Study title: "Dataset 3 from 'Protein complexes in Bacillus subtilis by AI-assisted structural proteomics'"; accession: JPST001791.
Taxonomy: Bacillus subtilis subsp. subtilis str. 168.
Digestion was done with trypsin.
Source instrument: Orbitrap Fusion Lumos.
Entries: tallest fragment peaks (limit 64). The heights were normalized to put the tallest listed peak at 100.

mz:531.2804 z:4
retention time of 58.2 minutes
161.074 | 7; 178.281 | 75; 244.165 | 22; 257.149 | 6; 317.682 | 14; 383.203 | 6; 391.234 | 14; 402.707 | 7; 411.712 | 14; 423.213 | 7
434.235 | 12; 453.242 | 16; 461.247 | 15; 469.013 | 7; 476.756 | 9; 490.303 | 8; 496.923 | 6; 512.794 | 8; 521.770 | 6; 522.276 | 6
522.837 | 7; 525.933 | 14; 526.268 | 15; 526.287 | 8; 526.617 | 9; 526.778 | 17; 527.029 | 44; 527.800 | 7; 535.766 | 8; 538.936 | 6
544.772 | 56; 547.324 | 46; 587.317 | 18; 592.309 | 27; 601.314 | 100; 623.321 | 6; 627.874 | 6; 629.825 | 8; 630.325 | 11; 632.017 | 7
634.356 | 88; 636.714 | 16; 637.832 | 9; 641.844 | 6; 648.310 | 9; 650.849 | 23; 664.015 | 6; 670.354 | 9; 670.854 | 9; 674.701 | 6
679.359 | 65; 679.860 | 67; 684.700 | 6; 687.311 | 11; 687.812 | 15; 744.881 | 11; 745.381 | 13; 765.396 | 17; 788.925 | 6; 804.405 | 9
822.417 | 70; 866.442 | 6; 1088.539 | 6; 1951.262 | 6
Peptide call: EADHKPEPIAIVGMSGVFPK 90%
Modifications: none | Mass error: -0.2 ppm | Matched intensity: 73% | Protein: Polyketide synthase PksN (pksN, O31782) | Species: Bacillus subtilis | Precursor neutral mass: 2121.092 Da
Ions assigned:
244.165 y2
391.234 y3
490.303 y4
547.324 y5
634.356 y6
317.682 y6^2+
765.396 y7
383.203 y7^2+
822.417 y8
411.712 y8^2+
461.247 y9^2+
1088.539 b10
544.772 b10^2+
601.314 b11^2+
650.849 b12^2+
434.235 b12^3+
679.359 b13^2+
453.242 b13^3+
744.881 b14^2+
496.923 b14^3+
525.933 b15^3+
866.442 b17^2+
804.405 y8-H2O
402.707 y8-H2O^2+
535.766 b10-H2O^2+
592.309 b11-H2O^2+
641.844 b12-H2O^2+
670.354 b13-H2O^2+
526.778 prec-H2O^4+
527.029 prec-NH3^4+
526.268 b15^3+ M+1
670.854 b13-H2O^2+ M+1
679.860 b13^2+ M+1
745.381 b14^2+ M+1